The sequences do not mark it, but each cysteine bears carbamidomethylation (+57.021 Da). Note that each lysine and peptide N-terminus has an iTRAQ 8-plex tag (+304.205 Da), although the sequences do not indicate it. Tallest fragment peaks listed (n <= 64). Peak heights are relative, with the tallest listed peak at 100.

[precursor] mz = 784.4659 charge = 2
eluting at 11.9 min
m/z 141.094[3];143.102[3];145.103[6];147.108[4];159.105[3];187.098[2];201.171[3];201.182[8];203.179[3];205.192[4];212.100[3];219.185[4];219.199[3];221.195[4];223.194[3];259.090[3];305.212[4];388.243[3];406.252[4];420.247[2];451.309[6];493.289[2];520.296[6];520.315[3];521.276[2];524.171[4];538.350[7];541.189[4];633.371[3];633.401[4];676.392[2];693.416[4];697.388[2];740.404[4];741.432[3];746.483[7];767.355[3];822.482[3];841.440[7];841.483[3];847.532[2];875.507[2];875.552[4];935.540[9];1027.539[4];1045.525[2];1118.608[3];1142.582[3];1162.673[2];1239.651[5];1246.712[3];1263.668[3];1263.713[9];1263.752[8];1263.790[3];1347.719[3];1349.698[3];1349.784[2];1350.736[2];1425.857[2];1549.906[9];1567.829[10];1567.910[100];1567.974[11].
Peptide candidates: {"TNILENQK": "90%"}
Modifications: only the fixed ones | Molecular formula: C54[13C]14H118N18[15N]2O21 | Calculated mass: 1566.9191 Da | Explained intensity: 42% | Backbone bonds with an ion: 6 of 7 | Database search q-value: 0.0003 | Neutral mass: 1566.917 Da | Order taken from the database: N6-Q7
Identified fragments:
m/z 141.094[3] [?];143.102[3] [?];145.103[6] [?];147.108[4] [?];159.105[3] [?];187.098[2] [?];201.171[3] [?];201.182[8] [?];203.179[3] [?];205.192[4] [?];212.100[3] [?];219.185[4] [?];219.199[3] [?];221.195[4] [?];223.194[3] [?];259.090[3] [?];305.212[4] [whole tag];388.243[3] [?];406.252[4] [b1+];420.247[2] [?];451.309[6] [y1+];493.289[2] [?];520.296[6] [b2+];520.315[3] [?];521.276[2] [?];524.171[4] [?];538.350[7] [?];541.189[4] [?];633.371[3] [b3+];633.401[4] [?];676.392[2] [y3-NH3+];693.416[4] [y3+];697.388[2] [?];740.404[4] [?];741.432[3] [?];746.483[7] [b4+];767.355[3] [?];822.482[3] [?];841.440[7] [?];841.483[3] [?];847.532[2] [?];875.507[2] [b5+];875.552[4] [?];935.540[9] [y5+];1027.539[4] [?];1045.525[2] [?];1118.608[3] [?];1142.582[3] [?];1162.673[2] [y7+];1239.651[5] [?];1246.712[3] [?];1263.668[3] [?];1263.713[9] [?];1263.752[8] [?];1263.790[3] [?];1347.719[3] [?];1349.698[3] [?];1349.784[2] [?];1350.736[2] [?];1425.857[2] [?];1549.906[9] [?];1567.829[10] [?];1567.910[100] [parent+];1567.974[11] [?].

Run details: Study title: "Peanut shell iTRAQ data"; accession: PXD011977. In terms of species, the sample is from Arachis hypogaea. Recorded for this sample: run type: fraction series; material: shell; extract: high-pH reversed-phase peptide fraction; itraq channels: mixed treatment conditions. The peptides result from digestion with trypsin. The mass spectrometer was TripleTOF 5600.